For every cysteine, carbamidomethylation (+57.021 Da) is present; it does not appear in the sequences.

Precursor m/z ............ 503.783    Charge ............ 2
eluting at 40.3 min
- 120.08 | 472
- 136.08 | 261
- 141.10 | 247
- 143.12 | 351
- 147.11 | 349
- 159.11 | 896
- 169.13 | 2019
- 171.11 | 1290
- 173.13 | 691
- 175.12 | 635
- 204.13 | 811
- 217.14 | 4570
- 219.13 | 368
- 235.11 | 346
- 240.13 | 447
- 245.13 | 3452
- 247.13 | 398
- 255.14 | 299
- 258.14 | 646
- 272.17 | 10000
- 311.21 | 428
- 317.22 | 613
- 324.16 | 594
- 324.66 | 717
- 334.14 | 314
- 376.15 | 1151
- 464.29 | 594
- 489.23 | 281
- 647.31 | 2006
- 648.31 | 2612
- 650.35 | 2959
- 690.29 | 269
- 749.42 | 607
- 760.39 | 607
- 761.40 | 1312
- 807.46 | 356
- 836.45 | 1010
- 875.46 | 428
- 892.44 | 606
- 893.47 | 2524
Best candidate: LGSVGEFLGK [very strong, 99%]
PTMs: none; Monoisotopic mass: 1005.5495 Da; Share of listed intensity explained: 28%; Bonds covered: 8 of 9; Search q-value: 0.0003; Source protein: ATP-dependent RNA helicase A (rha-1, Q22307); Residues: 819-828; Taxon: Caenorhabditis elegans; Observed mass: 1005.551 Da; Order not fixed by the main ion series: G5-E6
Assignments: 120.08 imm(F), 143.12 a2+, 147.11 y1+, 171.11 b2+, 204.13 y2+, 240.13 b3-H2O+, 258.14 b3+, 317.22 y3+, 334.14 int(GEF), 464.29 y4+, 650.35 y6+, 749.42 y7+, 836.45 y8+, 875.46 y9-H2O+, 893.47 y9+

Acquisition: Source species: Caenorhabditis elegans. Sample conditions: material: embryos; treatment: heat stress (26 °C); extract: GFP-Trap immunoprecipitation. Proteins were proteolysed with trypsin. Acquired on Orbitrap Exploris 480 with HCD.